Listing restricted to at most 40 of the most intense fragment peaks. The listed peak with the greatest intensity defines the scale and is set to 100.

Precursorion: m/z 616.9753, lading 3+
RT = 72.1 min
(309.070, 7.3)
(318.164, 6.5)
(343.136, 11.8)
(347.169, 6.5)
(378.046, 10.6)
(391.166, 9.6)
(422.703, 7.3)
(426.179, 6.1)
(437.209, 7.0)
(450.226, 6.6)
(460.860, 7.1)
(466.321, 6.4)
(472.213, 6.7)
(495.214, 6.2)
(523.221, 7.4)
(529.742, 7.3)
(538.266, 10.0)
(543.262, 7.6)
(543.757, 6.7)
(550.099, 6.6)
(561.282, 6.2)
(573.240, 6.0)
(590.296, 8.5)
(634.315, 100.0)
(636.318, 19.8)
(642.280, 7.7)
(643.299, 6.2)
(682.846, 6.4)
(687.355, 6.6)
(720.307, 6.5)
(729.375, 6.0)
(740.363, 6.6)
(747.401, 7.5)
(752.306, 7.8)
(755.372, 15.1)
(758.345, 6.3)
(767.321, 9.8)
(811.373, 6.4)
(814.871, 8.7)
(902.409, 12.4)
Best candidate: IEHDFLM[Oxidation]SLLPSSSTR
Confidence: 90%
Chemical formula: C80H129N21O27S
Precursor mass error: -2.5 ppm
Share of listed intensity explained: 41%
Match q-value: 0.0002
Order not fixed by the main ion series: I1-D4, S8-L9, P11-S12, S13-R16
Explained peaks:
- y4, 450.226
- y6, 634.315
- y7, 747.401
- b4, 495.214
- b5, 642.280
- b6, 755.372
- b7, 902.409
- y7-H2O, 729.375
- int(DFLM[Oxidation]), 523.221

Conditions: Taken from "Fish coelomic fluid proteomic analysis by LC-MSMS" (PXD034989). The protease here was trypsin. The peptides were measured on timsTOF Pro.